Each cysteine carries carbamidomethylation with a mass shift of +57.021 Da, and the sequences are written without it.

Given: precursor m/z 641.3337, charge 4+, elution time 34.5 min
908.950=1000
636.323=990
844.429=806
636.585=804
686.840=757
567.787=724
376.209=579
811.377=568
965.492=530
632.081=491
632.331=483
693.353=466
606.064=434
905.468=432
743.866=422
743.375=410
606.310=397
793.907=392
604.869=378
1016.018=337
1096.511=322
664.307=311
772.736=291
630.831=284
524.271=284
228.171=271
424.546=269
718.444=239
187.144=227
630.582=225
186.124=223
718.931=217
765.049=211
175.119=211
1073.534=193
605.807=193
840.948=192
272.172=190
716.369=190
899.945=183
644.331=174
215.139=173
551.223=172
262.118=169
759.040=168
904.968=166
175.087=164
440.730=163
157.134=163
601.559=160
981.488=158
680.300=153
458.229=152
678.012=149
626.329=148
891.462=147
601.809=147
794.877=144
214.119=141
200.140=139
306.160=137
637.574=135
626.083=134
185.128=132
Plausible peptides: no confident match
Precursor neutral mass: 2561.306 Da

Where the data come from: Derived from Arabidopsis thaliana. Freeze-dried seeds extracted in Tris/sucrose/KCl/MgCl2 buffer with cycloheximide and chloramphenicol; chloroform/methanol precipitation; tryptic digest; Oasis HLB SPE cleanup; nanoAcquity 2-D UPLC coupled to Q Exactive HF. The digest was prepared with trypsin. Instrument = Q Exactive HF; fragmentation = HCD.